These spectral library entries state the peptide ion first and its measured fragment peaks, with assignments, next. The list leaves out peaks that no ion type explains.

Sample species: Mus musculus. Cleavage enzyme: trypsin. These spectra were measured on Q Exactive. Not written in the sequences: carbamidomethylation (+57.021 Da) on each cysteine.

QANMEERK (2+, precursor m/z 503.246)
> 84.046 / 12 <imm(E-H2O)>
> 84.082 / 10 <imm(K-NH3)>
> 87.057 / 19 <imm(N)>
> 101.072 / 13 <a1>
> 104.054 / 7 <imm(M)>
> 129.103 / 7 <y1-H2O>
> 147.114 / 9 <y1>
> 172.109 / 21 <a2>
> 182.094 / 13 <b2-H2O>
> 183.077 / 9 <b2-NH3>
> 200.104 / 11 <b2>
> 297.121 / 26 <b3-NH3>
> 303.216 / 10 <y2>
> 395.184 / 6 <y6-NH3++>
> 403.697 / 7 <y6++>
> 430.193 / 34 <b7++>
> 439.215 / 5 <y7++>
> 494.240 / 98 <precursor-H2O++>
> 494.735 / 100 <precursor-NH3++>
> 561.305 / 21 <y4>
> 692.341 / 17 <y5>
> 806.383 / 23 <y6>
> 877.419 / 6 <y7>
Assignment confidence: 90%

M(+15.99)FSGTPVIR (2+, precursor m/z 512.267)
> 72.082 / 33 <imm(V)>
> 74.061 / 42 <imm(T)>
> 86.097 / 100 <imm(L/I)>
> 120.081 / 27 <imm(F)>
> 175.119 / 20 <y1>
> 231.113 / 15 <b2-CH4SO>
> 267.116 / 77 <a2>
> 295.111 / 25 <b2>
> 382.144 / 15 <b3>
> 480.269 / 24 <precursor-CH4SO++>
> 484.323 / 41 <y4>
> 503.752 / 21 <precursor-NH3++>
> 642.394 / 39 <y6>
> 711.417 / 12 <y7-H2O>
> 729.426 / 81 <y7>
> 876.486 / 12 <y8>
Assignment confidence: 98%